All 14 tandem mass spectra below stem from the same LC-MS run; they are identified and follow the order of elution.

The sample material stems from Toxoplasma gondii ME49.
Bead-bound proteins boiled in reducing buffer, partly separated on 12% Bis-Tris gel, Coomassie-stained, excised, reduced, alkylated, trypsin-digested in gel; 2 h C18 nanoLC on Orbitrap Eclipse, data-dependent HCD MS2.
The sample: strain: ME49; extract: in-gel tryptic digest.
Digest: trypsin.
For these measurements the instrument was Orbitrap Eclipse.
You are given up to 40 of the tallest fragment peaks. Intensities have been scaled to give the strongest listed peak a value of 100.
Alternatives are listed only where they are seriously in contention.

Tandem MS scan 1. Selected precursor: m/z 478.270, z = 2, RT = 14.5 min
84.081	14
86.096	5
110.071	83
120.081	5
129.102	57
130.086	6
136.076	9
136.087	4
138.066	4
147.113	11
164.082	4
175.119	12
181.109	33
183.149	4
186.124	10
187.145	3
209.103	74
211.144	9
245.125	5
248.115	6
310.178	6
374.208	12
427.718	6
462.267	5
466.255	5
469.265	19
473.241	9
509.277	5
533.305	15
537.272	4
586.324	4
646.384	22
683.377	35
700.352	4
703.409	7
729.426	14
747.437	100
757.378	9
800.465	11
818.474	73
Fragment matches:
| m/z | ion |
|---|---|
| 86.10 | immonium L/I |
| 110.07 | immonium H |
| 175.12 | y1 |
| 181.11 | a2 |
| 209.10 | b2 |
| 245.13 | y2-NH3 |
| 462.27 | y4 |
| 469.27 | precursor-H2O(2+) |
| 533.31 | y5 |
| 646.38 | y6 |
| 729.43 | y7-H2O |
| 747.44 | y7 |
| 800.47 | y8-H2O |
| 818.47 | y8 |
Candidate sequences:
- HATLATVSR | 99%

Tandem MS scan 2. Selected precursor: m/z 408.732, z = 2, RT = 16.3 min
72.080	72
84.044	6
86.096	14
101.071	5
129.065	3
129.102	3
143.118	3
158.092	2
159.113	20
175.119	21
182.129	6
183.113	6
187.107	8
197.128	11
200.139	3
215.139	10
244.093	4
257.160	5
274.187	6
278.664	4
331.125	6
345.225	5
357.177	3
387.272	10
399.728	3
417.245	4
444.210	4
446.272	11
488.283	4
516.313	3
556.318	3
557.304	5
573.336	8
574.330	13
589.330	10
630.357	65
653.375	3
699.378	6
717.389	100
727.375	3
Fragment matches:
| m/z | ion |
|---|---|
| 72.08 | immonium V |
| 84.04 | immonium E-H2O |
| 86.10 | immonium L/I |
| 158.09 | y1-NH3 |
| 159.11 | a2 |
| 175.12 | y1 |
| 187.11 | b2 |
| 244.09 | int(GGE) |
| 257.16 | y2-NH3 |
| 274.19 | y2 |
| 331.13 | int(SGGE) |
| 357.18 | int(GGEI) |
| 387.27 | y3 |
| 399.73 | precursor-H2O(2+) |
| 516.31 | y4 |
| 573.34 | y5 |
| 630.36 | y6 |
| 699.38 | y7-H2O |
| 717.39 | y7 |
Candidate sequences:
- VSGGEIVR | 99%

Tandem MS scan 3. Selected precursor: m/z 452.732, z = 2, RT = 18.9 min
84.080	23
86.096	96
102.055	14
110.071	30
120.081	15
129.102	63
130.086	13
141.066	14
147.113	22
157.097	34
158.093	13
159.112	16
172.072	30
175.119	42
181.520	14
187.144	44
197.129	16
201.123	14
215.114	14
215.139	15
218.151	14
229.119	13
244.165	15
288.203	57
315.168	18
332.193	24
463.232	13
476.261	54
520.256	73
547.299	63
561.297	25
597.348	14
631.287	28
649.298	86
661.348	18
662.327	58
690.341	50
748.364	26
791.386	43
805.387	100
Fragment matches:
| m/z | ion |
|---|---|
| 84.08 | immonium K-NH3 |
| 102.06 | immonium E |
| 129.10 | a2 |
| 130.09 | y1-NH3 |
| 147.11 | y1 |
| 157.10 | b2 |
| 201.12 | y2-NH3 |
| 218.15 | y2 |
| 315.17 | y3-NH3 |
| 332.19 | y3 |
| 463.23 | y4 |
| 520.26 | y5 |
| 631.29 | y6-H2O |
| 649.30 | y6 |
| 748.36 | y7 |
| 805.39 | y8 |
Candidate sequences:
- VGVEGMNAK | 99%

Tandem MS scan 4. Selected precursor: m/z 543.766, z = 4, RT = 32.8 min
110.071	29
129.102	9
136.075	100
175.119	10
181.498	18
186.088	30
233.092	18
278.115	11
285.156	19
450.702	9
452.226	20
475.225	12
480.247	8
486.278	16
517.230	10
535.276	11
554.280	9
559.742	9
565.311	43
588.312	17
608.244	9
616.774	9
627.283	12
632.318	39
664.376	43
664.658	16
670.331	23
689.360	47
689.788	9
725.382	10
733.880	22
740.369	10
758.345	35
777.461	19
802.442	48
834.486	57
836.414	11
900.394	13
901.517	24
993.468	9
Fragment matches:
| m/z | ion |
|---|---|
| 110.07 | immonium H |
| 136.08 | immonium Y |
| 175.12 | y1 |
| 278.12 | b2 |
| 452.23 | y3 |
| 486.28 | y8(2+) |
| 535.28 | y13(3+) |
| 554.28 | y14(3+) |
| 565.31 | y4 |
| 632.32 | y16(3+) |
| 664.38 | y5 |
| 670.33 | y17(3+) |
| 689.79 | b12-NH3(2+) |
| 733.88 | y12(2+) |
| 777.46 | y6 |
| 834.49 | y7 |
Candidate sequences:
- YNSFGHHTEQHGLVLYNR | 99%

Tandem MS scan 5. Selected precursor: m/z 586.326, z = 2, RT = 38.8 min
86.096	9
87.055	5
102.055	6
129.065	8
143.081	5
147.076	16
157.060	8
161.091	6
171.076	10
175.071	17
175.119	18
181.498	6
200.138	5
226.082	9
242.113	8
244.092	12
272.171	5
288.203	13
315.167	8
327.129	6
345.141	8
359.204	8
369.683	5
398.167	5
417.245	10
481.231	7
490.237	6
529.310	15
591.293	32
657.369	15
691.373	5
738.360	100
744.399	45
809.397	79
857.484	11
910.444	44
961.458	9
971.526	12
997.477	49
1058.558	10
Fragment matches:
| m/z | ion |
|---|---|
| 86.10 | immonium L/I |
| 87.06 | immonium N |
| 175.12 | y1 |
| 272.17 | y2 |
| 315.17 | b3 |
| 359.20 | y3 |
| 529.31 | y5 |
| 657.37 | y6 |
| 744.40 | y7 |
| 857.48 | y8 |
| 971.53 | y9 |
| 1058.56 | y10 |
Candidate sequences:
- LSNLSQGLSPR | 99%

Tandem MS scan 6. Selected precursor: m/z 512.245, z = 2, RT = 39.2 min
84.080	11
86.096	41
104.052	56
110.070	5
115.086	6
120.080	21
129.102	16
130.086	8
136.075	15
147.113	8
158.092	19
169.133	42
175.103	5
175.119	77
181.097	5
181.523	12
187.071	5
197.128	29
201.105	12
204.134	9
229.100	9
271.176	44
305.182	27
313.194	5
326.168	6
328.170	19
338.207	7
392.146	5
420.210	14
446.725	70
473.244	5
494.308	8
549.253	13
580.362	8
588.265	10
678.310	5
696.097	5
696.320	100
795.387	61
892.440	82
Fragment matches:
| m/z | ion |
|---|---|
| 84.08 | immonium K-NH3 |
| 104.05 | immonium M |
| 120.08 | immonium F |
| 129.10 | y1-H2O |
| 130.09 | y1-NH3 |
| 147.11 | y1 |
| 169.13 | int(PV-CO) |
| 197.13 | int(PV) |
| 201.11 | a2 |
| 204.13 | y2 |
| 229.10 | b2 |
| 305.18 | y3 |
| 328.17 | b3 |
| 392.15 | int(FED) |
| 420.21 | y4 |
| 446.73 | y8(2+) |
| 549.25 | y5 |
| 588.27 | int(PVFED) |
| 678.31 | y6-H2O |
| 696.32 | y6 |
| 795.39 | y7 |
| 892.44 | y8 |
Candidate sequences:
- MPVFEDTGK | 99%

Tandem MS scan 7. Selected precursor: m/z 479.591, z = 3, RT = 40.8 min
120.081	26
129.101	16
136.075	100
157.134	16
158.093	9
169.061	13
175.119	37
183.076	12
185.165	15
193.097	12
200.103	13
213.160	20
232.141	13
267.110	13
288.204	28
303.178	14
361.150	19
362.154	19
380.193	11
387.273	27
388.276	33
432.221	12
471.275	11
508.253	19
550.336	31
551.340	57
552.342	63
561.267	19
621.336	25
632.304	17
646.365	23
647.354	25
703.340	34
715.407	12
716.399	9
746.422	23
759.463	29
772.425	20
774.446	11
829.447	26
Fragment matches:
| m/z | ion |
|---|---|
| 158.09 | y1-NH3 |
| 175.12 | y1 |
| 267.11 | b2 |
| 303.18 | y2 |
| 380.19 | b3 |
| 432.22 | y3 |
| 508.25 | b4 |
| 561.27 | y4 |
| 621.34 | b5 |
| 632.30 | y5 |
| 703.34 | y6 |
Candidate sequences:
- EHIQLLAAEEQR | 90%

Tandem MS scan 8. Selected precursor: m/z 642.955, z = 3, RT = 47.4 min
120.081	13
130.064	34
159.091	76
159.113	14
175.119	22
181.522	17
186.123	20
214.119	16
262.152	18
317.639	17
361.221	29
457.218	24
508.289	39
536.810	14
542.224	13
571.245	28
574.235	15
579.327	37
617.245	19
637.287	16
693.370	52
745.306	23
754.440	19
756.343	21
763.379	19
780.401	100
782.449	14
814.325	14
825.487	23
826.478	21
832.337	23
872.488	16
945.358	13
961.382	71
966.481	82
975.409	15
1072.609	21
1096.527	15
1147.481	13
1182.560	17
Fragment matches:
| m/z | ion |
|---|---|
| 120.08 | immonium F |
| 159.09 | immonium W |
| 175.12 | y1 |
| 262.15 | y2 |
| 361.22 | y3 |
| 457.22 | b4 |
| 508.29 | y4 |
| 574.24 | b9(2+) |
| 579.33 | y5 |
| 617.25 | b5 |
| 637.29 | precursor-NH3(3+) |
| 693.37 | y6 |
| 745.31 | b6 |
| 763.38 | y7-NH3 |
| 780.40 | y7 |
| 814.33 | b7-H2O |
| 832.34 | b7 |
| 961.38 | b8 |
| 966.48 | y8 |
| 1182.56 | y10 |
Candidate sequences:
- QRGDC(cam)QSEWSNAFVSR | 99%

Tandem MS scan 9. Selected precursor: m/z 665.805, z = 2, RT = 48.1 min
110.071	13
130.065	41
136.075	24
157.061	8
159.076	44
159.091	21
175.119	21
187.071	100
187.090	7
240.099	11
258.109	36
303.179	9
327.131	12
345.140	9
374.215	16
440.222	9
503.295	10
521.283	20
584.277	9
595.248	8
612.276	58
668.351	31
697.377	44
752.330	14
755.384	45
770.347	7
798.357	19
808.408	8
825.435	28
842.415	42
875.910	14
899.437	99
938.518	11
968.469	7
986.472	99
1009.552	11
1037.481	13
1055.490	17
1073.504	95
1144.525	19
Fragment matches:
| m/z | ion |
|---|---|
| 159.08 | a2 |
| 175.12 | y1 |
| 187.07 | b2 |
| 240.10 | b3-H2O |
| 258.11 | b3 |
| 303.18 | y2 |
| 327.13 | b4-H2O |
| 345.14 | b4 |
| 374.22 | y3 |
| 521.28 | y4 |
| 668.35 | y5 |
| 755.38 | y6 |
| 842.42 | y7 |
| 899.44 | y8 |
| 986.47 | y9 |
| 1055.49 | y10-H2O |
| 1073.50 | y10 |
Candidate sequences:
- DAASSGSSFFAQR | 99%
Another precursor seems to contribute: RPADGDWTGGGYGEGVHDSEGSEALQGHQSLR/5 at m/z 665.90, with b4 440.22, y4 503.30, b6 612.28, y6 697.38, b7 798.36, y7 825.44, y8 938.52, y9 1009.55

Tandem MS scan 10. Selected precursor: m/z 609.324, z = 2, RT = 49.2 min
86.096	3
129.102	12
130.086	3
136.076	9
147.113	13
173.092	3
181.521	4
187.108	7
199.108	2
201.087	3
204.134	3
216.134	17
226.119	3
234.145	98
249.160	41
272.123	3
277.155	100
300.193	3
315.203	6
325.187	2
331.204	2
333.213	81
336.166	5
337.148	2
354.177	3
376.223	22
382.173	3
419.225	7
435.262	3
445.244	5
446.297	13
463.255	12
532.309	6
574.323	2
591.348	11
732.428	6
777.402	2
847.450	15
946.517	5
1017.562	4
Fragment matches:
| m/z | ion |
|---|---|
| 86.10 | immonium L/I |
| 129.10 | y1-H2O |
| 130.09 | y1-NH3 |
| 147.11 | y1 |
| 173.09 | a2 |
| 187.11 | y2-NH3 |
| 201.09 | b2 |
| 204.13 | y2 |
| 272.12 | b3 |
| 419.23 | y4 |
| 532.31 | y5 |
| 732.43 | y7 |
| 847.45 | y8 |
| 946.52 | y9 |
| 1017.56 | y10 |
Candidate sequences:
- EAAVDSLISQGK | 90%

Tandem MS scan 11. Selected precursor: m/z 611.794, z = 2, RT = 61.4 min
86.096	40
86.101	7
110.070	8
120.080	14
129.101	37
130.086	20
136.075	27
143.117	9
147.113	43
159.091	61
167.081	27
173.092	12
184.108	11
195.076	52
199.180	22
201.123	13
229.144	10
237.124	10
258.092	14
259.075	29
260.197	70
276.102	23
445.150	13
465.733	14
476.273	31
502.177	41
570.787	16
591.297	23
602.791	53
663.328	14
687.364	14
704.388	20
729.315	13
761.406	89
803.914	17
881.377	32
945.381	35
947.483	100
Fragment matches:
| m/z | ion |
|---|---|
| 86.10 | immonium L/I |
| 129.10 | y1-H2O |
| 130.09 | y1-NH3 |
| 147.11 | y1 |
| 159.09 | immonium W |
| 258.09 | b2-H2O |
| 259.08 | b2-NH3 |
| 260.20 | y2 |
| 276.10 | b2 |
| 445.15 | b3-NH3 |
| 465.73 | y8-NH3(2+) |
| 476.27 | y4 |
| 502.18 | b4-NH3 |
| 591.30 | y5 |
| 602.79 | precursor-H2O(2+) |
| 687.36 | y6-NH3 |
| 704.39 | y6 |
| 761.41 | y7 |
| 945.38 | b8-H2O |
| 947.48 | y8 |
Candidate sequences:
- QM(ox)WGLDTDIK | 99%

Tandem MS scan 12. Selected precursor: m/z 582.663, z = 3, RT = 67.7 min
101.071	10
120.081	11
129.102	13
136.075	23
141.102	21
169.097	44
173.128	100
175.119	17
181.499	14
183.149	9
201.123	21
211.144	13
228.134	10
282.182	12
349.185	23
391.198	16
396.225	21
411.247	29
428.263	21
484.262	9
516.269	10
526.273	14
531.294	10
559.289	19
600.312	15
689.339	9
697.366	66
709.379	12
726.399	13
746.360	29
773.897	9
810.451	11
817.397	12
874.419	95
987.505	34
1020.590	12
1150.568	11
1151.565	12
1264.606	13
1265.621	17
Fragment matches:
| m/z | ion |
|---|---|
| 101.07 | a1 |
| 120.08 | b2-H2O(2+) |
| 175.12 | y1 |
| 349.19 | y7(2+) |
| 428.26 | y4 |
| 600.31 | y6 |
| 697.37 | y7 |
| 709.38 | b7-NH3 |
| 726.40 | b7 |
| 810.45 | y8 |
| 1020.59 | y10 |
Candidate sequences:
- QKVPAAMPLLPGDGVPR | 90%
Another precursor seems to contribute: TVPAINYLGAGYDHVR/3 at m/z 582.64, with b2 201.12, y3 411.25, y4 526.27, y5 689.34, y6 746.36, y7 817.40, y8 874.42, y9 987.51, y10 1150.57, y11 1264.61

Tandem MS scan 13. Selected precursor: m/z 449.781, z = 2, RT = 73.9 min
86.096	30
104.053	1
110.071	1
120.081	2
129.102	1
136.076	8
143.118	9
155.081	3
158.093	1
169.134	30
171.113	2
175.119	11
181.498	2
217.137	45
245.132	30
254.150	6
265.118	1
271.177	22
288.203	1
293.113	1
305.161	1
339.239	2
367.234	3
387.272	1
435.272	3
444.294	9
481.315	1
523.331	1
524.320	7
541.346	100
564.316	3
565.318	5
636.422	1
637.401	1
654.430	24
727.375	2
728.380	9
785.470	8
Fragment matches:
| m/z | ion |
|---|---|
| 86.10 | immonium L/I |
| 104.05 | immonium M |
| 155.08 | int(PG) |
| 158.09 | y1-NH3 |
| 175.12 | y1 |
| 217.14 | a2 |
| 245.13 | b2 |
| 254.15 | int(PGV) |
| 271.18 | y5(2+) |
| 288.20 | y2 |
| 367.23 | int(IPGV) |
| 387.27 | y3 |
| 444.29 | y4 |
| 524.32 | y5-NH3 |
| 541.35 | y5 |
| 637.40 | y6-NH3 |
| 654.43 | y6 |
| 785.47 | y7 |
Candidate sequences:
- LMIPGVLR | 99%

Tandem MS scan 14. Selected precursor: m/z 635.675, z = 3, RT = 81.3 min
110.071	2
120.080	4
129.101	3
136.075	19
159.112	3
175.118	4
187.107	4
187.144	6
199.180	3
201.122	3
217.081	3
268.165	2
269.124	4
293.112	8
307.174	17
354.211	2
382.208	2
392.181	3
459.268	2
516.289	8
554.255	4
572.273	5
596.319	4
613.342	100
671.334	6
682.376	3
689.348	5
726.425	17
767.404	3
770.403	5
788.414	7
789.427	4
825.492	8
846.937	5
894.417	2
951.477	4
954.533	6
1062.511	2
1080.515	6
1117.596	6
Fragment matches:
| m/z | ion |
|---|---|
| 136.08 | immonium Y |
| 159.11 | a2 |
| 175.12 | y1 |
| 187.11 | b2 |
| 268.17 | b3-H2O |
| 269.12 | int(PGN) |
| 293.11 | int(YE) |
| 307.17 | y6(2+) |
| 382.21 | int(LPGN) |
| 392.18 | int(VYE) |
| 459.27 | y4 |
| 516.29 | y5 |
| 596.32 | y6-NH3 |
| 613.34 | y6 |
| 671.33 | b8-H2O |
| 689.35 | b8 |
| 726.43 | y7 |
| 770.40 | b9-H2O |
| 788.41 | b9 |
| 825.49 | y8 |
| 951.48 | b10 |
| 954.53 | y9 |
| 1062.51 | b11-H2O |
| 1080.52 | b11 |
| 1117.60 | y10 |
Candidate sequences:
- VSVGSSTAVYEVLPGNIGR | 99%